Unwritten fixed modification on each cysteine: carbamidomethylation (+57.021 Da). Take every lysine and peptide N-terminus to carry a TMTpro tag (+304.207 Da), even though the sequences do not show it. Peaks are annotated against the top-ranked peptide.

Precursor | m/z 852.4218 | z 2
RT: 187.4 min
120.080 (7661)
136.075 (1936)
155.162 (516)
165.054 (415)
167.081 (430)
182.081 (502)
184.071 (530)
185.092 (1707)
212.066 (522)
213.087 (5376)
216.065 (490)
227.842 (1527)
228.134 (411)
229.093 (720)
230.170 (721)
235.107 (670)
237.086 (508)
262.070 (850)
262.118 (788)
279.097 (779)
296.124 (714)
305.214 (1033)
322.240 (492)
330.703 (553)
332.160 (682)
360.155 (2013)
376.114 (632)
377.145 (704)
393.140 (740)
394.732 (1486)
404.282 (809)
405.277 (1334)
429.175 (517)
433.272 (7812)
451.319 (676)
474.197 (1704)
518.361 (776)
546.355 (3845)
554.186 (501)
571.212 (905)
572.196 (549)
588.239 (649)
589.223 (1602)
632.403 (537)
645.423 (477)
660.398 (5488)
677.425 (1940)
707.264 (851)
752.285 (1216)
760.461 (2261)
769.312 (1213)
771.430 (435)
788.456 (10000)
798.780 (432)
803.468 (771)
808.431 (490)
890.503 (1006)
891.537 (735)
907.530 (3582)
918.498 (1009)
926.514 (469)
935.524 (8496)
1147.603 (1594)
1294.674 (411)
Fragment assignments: 182.081 y(1)+, 296.124 y(2)+, 769.312 y(6)+, 433.272 b(1)+, 546.355 b(2)+, 660.398 b(3)+, 788.456 b(4)+, 935.524 b(5)+, 1147.603 b(7)+, 1294.674 b(8)+, 279.097 y(2)-NH3+, 393.140 y(3)-NH3+, 752.285 y(6)-NH3+, 771.430 b(4)-NH3+, 918.498 b(5)-NH3+, 405.277 a(1)+, 518.361 a(2)+, 632.403 a(3)+, 760.461 a(4)+, 907.530 a(5)+, 185.092 internal PD-CO, 213.087 internal PD, 228.134 internal LN, 229.093 internal NN, 262.118 internal FN, 360.155 internal FPD, 377.145 internal DFN, 474.197 internal PDFN, 588.239 internal PDFNN, 120.080 Imm-F, 136.075 Imm-Y, 305.214 tag ion
First choice: QLNQFPDFNNY (confidence 0.99)
Mods: only the fixed ones
Monoisotopic mass: 1702.8276 Da
Mass error: +0.9 ppm
Intensity explained: 77%
Backbone bonds with an ion: 9 of 10
Precursor neutral mass: 1702.829 Da
Residues whose order the peaks leave open: P6-D7

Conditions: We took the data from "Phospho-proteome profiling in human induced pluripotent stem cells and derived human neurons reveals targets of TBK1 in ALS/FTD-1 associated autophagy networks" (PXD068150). Derived from Homo sapiens. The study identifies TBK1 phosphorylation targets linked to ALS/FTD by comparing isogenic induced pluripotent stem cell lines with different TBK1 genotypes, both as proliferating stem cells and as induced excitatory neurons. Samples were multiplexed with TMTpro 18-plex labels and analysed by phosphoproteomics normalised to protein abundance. Sample details: method: TMTpro 18-plex, Orbitrap HCD MS2. Peptides were produced with trypsin as the protease. Ions fragmented via HCD.